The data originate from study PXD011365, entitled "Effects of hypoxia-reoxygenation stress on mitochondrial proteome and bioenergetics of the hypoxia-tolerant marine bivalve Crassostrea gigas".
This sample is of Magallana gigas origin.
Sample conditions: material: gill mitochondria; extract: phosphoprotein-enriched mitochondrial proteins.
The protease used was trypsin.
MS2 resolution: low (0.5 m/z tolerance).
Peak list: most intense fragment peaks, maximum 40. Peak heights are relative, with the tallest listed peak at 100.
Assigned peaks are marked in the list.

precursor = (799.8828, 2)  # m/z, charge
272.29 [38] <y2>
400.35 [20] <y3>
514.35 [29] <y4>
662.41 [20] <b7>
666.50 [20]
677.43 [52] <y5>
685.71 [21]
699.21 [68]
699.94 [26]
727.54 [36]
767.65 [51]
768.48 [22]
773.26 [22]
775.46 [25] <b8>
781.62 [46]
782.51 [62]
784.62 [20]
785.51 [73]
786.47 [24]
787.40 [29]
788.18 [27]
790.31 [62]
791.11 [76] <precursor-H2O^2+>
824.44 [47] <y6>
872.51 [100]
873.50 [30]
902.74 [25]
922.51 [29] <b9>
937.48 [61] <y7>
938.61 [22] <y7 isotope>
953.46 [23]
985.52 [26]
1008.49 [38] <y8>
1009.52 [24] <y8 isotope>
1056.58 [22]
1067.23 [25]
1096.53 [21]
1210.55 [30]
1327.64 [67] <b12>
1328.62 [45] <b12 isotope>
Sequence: GSFGELALM[Oxidation]YNQPR (0.99)
PTMs: oxidation on M9; Monoisotopic mass: 1597.7559 Da; Explained intensity: 39%; Cleavages seen: 7 of 13